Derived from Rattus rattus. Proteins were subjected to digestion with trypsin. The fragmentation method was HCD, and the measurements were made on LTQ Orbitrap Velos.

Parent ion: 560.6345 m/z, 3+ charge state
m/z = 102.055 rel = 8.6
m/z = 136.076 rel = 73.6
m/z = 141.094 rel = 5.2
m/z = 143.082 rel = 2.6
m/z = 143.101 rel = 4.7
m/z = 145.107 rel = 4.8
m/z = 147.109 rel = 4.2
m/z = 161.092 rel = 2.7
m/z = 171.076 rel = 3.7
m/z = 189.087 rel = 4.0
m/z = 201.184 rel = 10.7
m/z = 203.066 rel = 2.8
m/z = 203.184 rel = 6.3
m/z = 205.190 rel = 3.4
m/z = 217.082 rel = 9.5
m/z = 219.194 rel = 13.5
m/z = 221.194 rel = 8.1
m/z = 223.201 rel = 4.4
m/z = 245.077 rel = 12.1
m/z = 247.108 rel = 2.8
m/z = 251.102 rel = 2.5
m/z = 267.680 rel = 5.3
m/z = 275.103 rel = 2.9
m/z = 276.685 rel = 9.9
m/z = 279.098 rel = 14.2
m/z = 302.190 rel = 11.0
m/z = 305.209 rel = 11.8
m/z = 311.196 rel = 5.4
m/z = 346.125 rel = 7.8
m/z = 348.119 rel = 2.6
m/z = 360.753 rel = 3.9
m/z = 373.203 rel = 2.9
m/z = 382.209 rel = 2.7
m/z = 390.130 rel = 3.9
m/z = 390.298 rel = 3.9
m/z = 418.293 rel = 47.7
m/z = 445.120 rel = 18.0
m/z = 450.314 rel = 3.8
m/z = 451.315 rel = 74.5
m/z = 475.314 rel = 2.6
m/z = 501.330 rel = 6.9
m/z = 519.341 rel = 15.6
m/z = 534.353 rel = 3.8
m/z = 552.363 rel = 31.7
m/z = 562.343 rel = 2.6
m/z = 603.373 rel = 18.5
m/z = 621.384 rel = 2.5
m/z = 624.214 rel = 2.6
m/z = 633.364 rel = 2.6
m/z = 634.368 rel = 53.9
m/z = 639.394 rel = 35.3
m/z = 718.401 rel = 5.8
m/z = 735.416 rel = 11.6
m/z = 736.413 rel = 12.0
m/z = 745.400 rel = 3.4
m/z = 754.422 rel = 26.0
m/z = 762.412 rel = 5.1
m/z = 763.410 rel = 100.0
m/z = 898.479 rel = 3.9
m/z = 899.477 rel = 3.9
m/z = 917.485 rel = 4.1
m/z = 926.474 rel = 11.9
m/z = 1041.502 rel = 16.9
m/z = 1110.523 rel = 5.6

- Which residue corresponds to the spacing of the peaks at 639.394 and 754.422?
  Gap: 115.028 | Match: aspartate (D) | Residue mass: 115.027

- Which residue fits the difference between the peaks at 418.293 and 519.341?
  The match is threonine (T): gap 101.048, residue mass 101.048.

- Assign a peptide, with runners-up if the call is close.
  [iTRAQ8plex]-LTDEYDSTK[iTRAQ8plex]
P(correct): 99%

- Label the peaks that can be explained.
  763.410 -> b4 | 451.315 -> y1 | 136.076 -> Imm-Y | 634.368 -> b3 | 418.293 -> b1 | 639.394 -> y3 | 552.363 -> y2 | 754.422 -> y4 | 1041.502 -> b6 | 519.341 -> b2 | 279.098 -> int(YD) | 245.077 -> int(DE) | 736.413 -> y4-18 | 926.474 -> b5 | 305.209 -> tag ion | 735.416 -> a4 | 276.685 -> y2^2 | 217.082 -> int(TD) | 102.055 -> Imm-E | 346.125 -> int(TDE) | 501.330 -> b2-18 | 1110.523 -> b7-18 | 311.196 -> y3-18^2 | 267.680 -> y2-18^2 | 917.485 -> y5 | 189.087 -> int(ST) | 390.298 -> a1 | 899.477 -> y5-18 | 898.479 -> a5 | 534.353 -> y2-18 | 171.076 -> int(ST-18) | 745.400 -> b4-18 | 203.066 -> int(DS) | 161.092 -> int(ST-28) | 621.384 -> y3-18 | 251.102 -> int(YD-28)

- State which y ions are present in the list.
  y1, y2, y3, y4 and y5.

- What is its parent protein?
  Secretogranin-3 (Scg3, P47868, Rattus norvegicus), residues 119 to 127.

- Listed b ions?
  b1, b2, b3, b4, b5 and b6.